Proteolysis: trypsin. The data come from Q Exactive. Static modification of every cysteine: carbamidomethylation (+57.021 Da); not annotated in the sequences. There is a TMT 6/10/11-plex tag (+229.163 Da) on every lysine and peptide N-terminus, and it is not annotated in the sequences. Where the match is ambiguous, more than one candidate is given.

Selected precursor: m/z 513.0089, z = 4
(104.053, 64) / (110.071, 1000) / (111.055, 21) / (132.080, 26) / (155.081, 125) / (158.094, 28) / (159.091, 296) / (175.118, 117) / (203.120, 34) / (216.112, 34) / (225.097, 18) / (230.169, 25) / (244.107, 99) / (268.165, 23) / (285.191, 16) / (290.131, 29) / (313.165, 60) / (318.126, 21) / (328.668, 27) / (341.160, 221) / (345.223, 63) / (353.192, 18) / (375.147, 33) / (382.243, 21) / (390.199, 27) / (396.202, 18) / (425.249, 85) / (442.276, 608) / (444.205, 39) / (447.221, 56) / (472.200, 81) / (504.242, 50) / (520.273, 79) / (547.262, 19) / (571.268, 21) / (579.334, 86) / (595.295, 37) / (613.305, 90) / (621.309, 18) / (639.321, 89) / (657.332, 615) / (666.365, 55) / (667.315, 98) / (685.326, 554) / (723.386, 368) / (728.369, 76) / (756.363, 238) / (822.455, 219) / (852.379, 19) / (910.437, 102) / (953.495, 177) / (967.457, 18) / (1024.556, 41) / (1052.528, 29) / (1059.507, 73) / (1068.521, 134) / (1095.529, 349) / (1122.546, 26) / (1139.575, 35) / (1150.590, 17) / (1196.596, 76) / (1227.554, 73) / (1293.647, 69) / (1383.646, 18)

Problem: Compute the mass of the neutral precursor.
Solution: With 1.00728 as the proton mass, (m/z − 1.00728) × 4 = 2048.006 Da.

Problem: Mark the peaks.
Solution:
  175.118 y1 +R
  345.223 y3 +GL
  442.276 y4 +P
  579.334 y5 +H
  666.365 y6 +S
  723.386 y7 +G
  822.455 y8 +V
  953.495 y9 +M
  1139.575 y10 +W
  1196.596 y11 +G
  1293.647 y12 +P
  390.199 b1 +C
  447.221 b2 +G
  685.326 b4 +TH
  756.363 b5 +A
  910.437 b7 +PG
  1227.554 b9 +WM
  1383.646 b11 +VG
  158.094 y1-NH3
  425.249 y4-NH3
  353.192 y7-H2O++
  1122.546 y10-NH3
  667.315 b4-H2O
  520.273 a3
  657.332 a4
  728.369 a5
  155.081 internal-PG
  216.112 internal-GW-CO
  225.097 internal-SH
  244.107 internal-GW
  268.165 internal-PGL
  290.131 internal-WM-CO
  318.126 internal-WM
  341.160 internal-PGW
  375.147 internal-GWM
  472.200 internal-PGWM
  571.268 internal-PGWMV
  104.053 imm M
  110.071 imm H
  159.091 imm W
  230.169 intact tag

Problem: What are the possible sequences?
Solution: CGTHAPGWMVGSHPGLR (99%)

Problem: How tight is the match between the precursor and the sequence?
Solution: Theory gives m/z 513.0082; the error is then +1.4 ppm.

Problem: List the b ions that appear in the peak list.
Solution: b1, b2, b4, b5, b7, b9 and b11.

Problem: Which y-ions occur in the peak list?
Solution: y1, y3, y4, y5, y6, y7, y8, y9, y10, y11 and y12.